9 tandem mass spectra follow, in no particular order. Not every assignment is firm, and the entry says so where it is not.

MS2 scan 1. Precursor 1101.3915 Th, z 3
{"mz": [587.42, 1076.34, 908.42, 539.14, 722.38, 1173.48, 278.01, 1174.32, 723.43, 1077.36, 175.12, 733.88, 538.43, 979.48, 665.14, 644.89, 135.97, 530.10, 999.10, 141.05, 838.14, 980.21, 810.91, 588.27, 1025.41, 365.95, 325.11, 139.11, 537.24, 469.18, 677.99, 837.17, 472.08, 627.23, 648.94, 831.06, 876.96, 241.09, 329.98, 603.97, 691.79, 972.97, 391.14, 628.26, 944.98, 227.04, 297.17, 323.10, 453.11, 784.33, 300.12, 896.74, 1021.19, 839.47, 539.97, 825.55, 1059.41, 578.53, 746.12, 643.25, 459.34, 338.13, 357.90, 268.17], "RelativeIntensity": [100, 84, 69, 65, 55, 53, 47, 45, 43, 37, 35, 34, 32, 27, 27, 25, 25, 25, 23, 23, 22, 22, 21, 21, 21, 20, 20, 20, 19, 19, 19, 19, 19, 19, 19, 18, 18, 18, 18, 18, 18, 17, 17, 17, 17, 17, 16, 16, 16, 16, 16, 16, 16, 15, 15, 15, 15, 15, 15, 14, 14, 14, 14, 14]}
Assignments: no ion series assigned
Sequence: unknown

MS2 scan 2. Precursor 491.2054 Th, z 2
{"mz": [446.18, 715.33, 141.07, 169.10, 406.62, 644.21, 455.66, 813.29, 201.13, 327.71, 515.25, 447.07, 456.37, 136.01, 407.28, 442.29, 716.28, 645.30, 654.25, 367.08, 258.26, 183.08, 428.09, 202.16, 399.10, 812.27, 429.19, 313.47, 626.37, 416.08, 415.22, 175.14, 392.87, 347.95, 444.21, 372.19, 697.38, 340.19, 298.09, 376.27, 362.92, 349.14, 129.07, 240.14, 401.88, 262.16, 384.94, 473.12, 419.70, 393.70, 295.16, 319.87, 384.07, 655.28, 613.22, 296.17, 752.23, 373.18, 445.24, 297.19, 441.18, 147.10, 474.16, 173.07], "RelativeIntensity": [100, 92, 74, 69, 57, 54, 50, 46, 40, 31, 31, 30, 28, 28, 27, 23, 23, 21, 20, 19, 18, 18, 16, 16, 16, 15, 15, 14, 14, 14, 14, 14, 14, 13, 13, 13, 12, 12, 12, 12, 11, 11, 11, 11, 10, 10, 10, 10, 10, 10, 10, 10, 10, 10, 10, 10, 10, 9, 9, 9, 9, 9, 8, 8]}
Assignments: a2 141.07, b2 169.10, y1 175.14, b3 240.14, y2 262.16, prec-H3PO4++ 442.29, y4 446.18, y4 13C 447.07, y8++ 455.66, y5-H3PO4 515.25, y5 613.22, y6-H3PO4 644.21, y6-H3PO4 13C 645.30, y7-H3PO4 715.33, y7-H3PO4 13C 716.28, y8-H3PO4 812.27, y7 813.29
Sequence: APAES(+79.97)PSSR (near certain)
Monoisotopic mass: 980.3964 Da
Species: Mus musculus

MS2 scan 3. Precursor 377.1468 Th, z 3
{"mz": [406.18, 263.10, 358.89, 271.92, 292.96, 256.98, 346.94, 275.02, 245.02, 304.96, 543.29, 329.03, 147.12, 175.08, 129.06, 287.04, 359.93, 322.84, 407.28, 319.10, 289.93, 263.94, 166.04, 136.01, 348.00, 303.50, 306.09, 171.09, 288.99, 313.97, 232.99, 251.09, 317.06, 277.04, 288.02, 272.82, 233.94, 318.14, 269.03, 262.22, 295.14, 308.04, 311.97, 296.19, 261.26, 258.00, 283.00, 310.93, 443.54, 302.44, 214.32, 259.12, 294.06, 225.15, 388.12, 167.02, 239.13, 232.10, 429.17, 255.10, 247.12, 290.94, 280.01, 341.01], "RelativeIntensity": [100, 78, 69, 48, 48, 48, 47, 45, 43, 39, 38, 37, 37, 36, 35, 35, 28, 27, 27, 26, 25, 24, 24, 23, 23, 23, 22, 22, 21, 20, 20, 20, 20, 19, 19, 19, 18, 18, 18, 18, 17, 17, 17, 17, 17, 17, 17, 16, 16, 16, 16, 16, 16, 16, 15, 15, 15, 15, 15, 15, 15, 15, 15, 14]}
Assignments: a2 147.12, y1 or b2 175.08, y2 262.22, y5++ 271.92, y3 319.10, y6++ 322.84, b5-H3PO4 or y4-H2O 388.12, y4 406.18, y4 13C 407.28, b10-H3PO4++ or y9-H3PO4++ 429.17, y5 543.29
Sequence: SSS(+79.97)GSTHSGSR (toss-up); alternatively SS(+79.97)SGSTHSGSR (long shot); alternatively S(+79.97)SSGSTHSGSR (long shot)
Species: Mus musculus

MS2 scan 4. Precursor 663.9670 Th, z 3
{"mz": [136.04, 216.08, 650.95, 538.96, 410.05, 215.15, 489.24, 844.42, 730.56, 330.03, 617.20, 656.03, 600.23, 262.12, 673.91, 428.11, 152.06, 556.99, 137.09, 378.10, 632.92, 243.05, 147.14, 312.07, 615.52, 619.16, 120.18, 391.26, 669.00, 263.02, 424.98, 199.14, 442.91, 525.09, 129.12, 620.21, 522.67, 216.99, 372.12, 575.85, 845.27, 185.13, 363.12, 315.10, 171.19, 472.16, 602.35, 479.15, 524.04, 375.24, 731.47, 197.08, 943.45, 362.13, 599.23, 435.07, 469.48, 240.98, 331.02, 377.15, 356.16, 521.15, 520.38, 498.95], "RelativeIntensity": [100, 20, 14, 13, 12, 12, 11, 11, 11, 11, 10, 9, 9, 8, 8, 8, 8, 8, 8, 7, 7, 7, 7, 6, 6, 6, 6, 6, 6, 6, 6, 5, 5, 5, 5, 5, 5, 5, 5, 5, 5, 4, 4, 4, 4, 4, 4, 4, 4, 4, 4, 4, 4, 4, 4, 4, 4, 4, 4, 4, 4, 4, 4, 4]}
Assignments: F immonium 120.18, y1-H2O 129.12, Y immonium 136.04, y1 147.14, a2 215.15, b2 243.05, y2 262.12, a3 362.13, y3 375.24, y4 489.24, y5-NH3 600.23, y5 617.20, y6 730.56, y6 13C 731.47, y7 844.42, y7 13C 845.27, y8 943.45
Sequence: ELFDDPS(+79.97)YVNIQNLDK (likely); alternatively ELFDDPSY(+79.97)VNIQNLDK (long shot)
Species: Mus musculus

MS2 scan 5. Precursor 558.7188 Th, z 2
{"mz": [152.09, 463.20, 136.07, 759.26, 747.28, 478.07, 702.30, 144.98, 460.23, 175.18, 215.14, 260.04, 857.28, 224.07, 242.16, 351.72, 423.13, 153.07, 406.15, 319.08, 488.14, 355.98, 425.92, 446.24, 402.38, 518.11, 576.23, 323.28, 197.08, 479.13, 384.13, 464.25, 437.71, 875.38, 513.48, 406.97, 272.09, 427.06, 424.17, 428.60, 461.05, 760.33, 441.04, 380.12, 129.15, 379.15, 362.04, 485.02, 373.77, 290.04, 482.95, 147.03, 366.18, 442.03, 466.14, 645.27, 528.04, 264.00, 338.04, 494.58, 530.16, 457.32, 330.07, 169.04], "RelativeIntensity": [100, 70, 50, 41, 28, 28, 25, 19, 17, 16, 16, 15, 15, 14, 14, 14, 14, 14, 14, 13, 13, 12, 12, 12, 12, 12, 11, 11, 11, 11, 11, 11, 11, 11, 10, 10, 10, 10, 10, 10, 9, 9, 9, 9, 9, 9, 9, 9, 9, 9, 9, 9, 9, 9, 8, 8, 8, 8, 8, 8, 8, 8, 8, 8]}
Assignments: b2 144.98, y1 175.18, b3 260.04, y3 319.08, b5-H2O 355.98, y4 406.15, y5 463.20, y5 13C 464.25, y6 576.23, y7-H3PO4 645.27, y8-H3PO4 702.30, y9-H3PO4 759.26, y9-H3PO4 13C 760.33, y9 857.28
Sequence: SGDGGS(+79.97)LGSGSR (near certain)
Monoisotopic mass: 1115.4244 Da
Species: Mus musculus

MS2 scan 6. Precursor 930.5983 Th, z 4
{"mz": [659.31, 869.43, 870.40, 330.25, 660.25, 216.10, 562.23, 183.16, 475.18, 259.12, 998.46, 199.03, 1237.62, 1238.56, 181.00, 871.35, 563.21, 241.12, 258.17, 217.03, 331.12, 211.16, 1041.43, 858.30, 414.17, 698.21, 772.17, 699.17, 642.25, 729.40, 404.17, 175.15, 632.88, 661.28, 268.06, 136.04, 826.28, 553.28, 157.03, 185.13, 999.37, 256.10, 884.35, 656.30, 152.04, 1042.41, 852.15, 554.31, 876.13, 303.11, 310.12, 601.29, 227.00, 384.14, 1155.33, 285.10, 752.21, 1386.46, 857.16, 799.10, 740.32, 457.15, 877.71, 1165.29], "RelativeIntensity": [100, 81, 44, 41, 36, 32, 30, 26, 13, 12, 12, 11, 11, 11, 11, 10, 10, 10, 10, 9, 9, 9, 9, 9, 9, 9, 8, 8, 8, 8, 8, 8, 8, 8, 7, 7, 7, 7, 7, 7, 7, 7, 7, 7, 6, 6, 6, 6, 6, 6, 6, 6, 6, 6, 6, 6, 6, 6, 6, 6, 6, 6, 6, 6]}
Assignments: no ion series assigned
Sequence: no confident match

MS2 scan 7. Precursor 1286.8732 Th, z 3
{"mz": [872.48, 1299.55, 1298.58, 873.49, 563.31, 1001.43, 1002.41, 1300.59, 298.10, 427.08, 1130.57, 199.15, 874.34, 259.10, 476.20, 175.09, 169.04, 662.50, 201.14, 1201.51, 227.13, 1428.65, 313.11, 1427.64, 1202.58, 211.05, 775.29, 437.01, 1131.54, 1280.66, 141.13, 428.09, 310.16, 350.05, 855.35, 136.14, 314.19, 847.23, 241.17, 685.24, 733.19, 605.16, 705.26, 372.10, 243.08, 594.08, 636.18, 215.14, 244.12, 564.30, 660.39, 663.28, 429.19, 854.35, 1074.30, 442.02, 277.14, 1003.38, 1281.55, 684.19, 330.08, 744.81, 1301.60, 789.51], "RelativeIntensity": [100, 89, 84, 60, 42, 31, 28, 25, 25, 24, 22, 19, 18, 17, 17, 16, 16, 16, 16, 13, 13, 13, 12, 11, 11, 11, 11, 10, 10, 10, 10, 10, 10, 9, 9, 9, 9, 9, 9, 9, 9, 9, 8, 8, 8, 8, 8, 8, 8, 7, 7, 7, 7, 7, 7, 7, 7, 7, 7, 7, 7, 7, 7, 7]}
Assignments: no ion series assigned
Sequence: unknown

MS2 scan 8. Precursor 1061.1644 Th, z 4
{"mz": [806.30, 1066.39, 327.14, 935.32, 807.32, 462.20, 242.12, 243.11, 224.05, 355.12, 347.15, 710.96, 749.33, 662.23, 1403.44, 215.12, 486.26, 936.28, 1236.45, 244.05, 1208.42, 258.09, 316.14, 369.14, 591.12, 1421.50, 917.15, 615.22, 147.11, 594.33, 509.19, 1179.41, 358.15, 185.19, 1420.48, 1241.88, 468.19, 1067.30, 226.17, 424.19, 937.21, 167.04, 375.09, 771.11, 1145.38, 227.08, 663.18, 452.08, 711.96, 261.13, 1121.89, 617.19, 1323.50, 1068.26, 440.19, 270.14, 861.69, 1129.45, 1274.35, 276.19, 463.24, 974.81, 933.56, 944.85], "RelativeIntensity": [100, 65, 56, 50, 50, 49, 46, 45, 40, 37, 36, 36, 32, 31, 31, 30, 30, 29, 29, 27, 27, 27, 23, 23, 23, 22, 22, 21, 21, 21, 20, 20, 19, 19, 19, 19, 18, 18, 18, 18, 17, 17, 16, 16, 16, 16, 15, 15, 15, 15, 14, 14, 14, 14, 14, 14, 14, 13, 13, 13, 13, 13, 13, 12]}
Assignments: y1 147.11, a2 215.12, y2-H2O 258.09, y2 276.19, y3 347.15, b3 358.15, y7++ 375.09, y4 462.20, y4 13C 463.24, b4-H2O or y9++ 468.19, b4 486.26, y5 591.12, b5 617.19, y6 662.23, y6 13C 663.18, y14++ 710.96, y7 749.33, y8 806.30, y8 13C 807.32, y9 935.32, y9 13C 936.28, y10 1066.39, y10 13C 1067.30, b9 1145.38, y11 1179.41, y12 1236.45, b10 1274.35, y13 1323.50, b11 1403.44, y14 or y26++ 1420.48
Sequence: LEDQMQEDREEGS(+79.97)FTEGLS(+79.97)EAS(+79.97)LPSGLMEGSAEDAEK (long shot); alternatively LEDQMQEDREEGS(+79.97)FT(+79.97)EGLS(+79.97)EASLPSGLMEGSAEDAEK (long shot); alternatively LEDQMQEDREEGSFT(+79.97)EGLS(+79.97)EAS(+79.97)LPSGLMEGSAEDAEK (long shot); alternatively LEDQMQEDREEGS(+79.97)FT(+79.97)EGLSEAS(+79.97)LPSGLMEGSAEDAEK (long shot)
Species: Mus musculus

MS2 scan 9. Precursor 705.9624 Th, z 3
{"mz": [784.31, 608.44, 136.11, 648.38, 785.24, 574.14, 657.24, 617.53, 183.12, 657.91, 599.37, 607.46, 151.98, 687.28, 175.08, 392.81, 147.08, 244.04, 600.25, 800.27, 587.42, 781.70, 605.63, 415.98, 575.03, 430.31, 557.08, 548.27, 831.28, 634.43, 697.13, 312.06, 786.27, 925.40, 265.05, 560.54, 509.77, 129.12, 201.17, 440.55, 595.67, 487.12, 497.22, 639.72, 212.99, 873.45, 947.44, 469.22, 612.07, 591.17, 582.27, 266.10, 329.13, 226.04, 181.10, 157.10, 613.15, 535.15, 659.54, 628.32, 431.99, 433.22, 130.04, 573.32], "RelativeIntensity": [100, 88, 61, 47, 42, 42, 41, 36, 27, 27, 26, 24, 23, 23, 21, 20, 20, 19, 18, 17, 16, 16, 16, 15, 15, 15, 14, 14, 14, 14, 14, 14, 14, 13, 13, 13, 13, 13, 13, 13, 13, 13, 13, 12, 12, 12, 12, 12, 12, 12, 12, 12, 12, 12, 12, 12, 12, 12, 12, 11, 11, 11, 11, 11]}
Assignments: no ion series assigned
Sequence: none found

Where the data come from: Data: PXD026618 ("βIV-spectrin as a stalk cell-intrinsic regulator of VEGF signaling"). The specimen is from Mus musculus. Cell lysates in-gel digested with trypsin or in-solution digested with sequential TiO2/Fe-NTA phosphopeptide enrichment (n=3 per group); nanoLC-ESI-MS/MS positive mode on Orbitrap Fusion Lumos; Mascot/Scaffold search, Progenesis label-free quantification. Instrument used: Orbitrap Fusion Lumos. Expect fragment mass errors of up to 0.5 m/z.